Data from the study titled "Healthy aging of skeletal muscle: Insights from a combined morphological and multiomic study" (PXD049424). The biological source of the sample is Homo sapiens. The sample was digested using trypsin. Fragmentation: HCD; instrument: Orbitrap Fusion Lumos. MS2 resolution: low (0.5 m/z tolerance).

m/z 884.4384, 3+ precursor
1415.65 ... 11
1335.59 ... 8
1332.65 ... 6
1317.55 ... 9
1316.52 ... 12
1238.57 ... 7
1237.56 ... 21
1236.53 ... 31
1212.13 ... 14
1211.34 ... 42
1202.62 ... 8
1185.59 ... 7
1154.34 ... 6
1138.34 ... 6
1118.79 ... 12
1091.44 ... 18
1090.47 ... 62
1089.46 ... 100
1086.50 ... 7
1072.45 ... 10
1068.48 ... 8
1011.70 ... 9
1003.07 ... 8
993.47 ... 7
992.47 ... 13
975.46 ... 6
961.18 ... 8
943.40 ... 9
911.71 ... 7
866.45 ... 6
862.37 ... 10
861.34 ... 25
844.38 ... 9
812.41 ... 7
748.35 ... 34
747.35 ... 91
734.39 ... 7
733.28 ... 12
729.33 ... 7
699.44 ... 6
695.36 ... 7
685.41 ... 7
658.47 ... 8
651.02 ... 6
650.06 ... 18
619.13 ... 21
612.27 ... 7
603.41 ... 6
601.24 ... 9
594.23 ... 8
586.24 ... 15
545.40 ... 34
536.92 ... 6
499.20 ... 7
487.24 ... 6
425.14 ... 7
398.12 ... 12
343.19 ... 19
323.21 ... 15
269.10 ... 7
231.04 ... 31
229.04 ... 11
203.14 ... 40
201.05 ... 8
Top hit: TEGGATLTVKDDQVFPMNPPKYDK (99%)
Elemental formula: C117H183N29O39S | Calculated mass: 2650.2949 Da | Precursor mass error: -0.6 ppm | Cleavages seen: 12 of 23 | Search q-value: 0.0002
Interpreted peaks: 1089.46: y9, 747.35: y6, 1090.47: y9 M+1, 1211.34: y22^2, 203.14: a2, 545.40: y9^2, 748.35: y6 M+1, 1236.53: y10, 231.04: b2, 861.34: y7, 1237.56: y10 M+1, 586.24: b12-NH3^2 or b12-H2O^2, 992.47: y8, 398.12: b5-H2O, 1118.79: y19^2, 1316.52: b13, 1415.65: b14, 862.37: y7 M+1, 1072.45: y9-NH3, 1011.70: y17^2, 844.38: y7-NH3, 1068.48: y18^2, 961.18: y16^2, 1335.59: y11, 993.47: y8 M+1, 812.41: b9-H2O, 612.27: b7-H2O, 425.14: y3, 729.33: y6-H2O, 499.20: b6-H2O, 699.44: b14-H2O^2, 975.46: y8-NH3